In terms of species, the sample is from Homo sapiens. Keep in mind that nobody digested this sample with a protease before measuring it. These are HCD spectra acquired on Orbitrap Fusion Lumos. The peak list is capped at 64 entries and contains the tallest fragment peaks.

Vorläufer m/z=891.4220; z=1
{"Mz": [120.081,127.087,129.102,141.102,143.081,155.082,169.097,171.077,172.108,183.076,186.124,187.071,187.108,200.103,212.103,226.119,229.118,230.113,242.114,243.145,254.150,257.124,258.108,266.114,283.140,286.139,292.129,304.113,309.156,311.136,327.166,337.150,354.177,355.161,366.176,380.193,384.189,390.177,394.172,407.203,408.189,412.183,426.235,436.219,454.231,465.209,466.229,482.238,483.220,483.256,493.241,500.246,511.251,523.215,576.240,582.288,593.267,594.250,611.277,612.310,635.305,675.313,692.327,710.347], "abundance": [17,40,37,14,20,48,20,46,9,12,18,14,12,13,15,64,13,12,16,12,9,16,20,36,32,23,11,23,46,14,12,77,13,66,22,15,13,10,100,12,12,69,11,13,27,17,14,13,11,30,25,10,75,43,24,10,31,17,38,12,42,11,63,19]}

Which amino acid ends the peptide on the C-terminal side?
Y (tyrosine).

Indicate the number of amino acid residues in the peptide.
A total of 9 residues.

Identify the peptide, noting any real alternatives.
AQGPAGEVY
Reliability: very high, 99%

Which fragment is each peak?
mz,ion
337.150,b4-NH3
355.161,internal PAGE
226.119,internal GPA
692.327,y7
635.305,y6
611.277,b7
283.140,internal QGP
593.267,b7-H2O
454.231,internal PAGEV
286.139,internal GEV
258.108,internal AGE
710.347,b8
594.250,b7-NH3
465.209,b6-NH3
257.124,b3
482.238,b6
200.103,b2
354.177,b4
408.189,b5-NH3
407.203,b5-H2O
172.108,a2

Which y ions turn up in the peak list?
y6 and y7.

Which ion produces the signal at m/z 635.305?
The annotation at m/z 635.305 is y6, which stands for the last 6 residues (PAGEVY), charge 1+.

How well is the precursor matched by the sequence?
The mass error is +1.5 ppm, as the calculated m/z is 891.4207.